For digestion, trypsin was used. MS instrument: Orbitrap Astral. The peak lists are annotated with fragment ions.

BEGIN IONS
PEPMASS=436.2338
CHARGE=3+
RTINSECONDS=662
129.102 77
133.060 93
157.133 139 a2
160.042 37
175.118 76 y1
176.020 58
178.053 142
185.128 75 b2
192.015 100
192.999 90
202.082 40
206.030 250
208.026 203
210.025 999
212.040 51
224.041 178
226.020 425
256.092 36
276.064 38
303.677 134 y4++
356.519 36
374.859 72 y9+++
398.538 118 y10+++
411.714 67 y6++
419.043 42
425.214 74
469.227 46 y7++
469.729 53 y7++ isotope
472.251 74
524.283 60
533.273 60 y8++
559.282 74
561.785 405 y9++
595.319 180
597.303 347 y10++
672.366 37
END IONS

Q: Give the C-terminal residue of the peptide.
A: R = arginine.

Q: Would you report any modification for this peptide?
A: Negative.

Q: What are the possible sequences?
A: LAGKDTDFQRR
Chance of being right: 0.99
Lower-ranked matches: none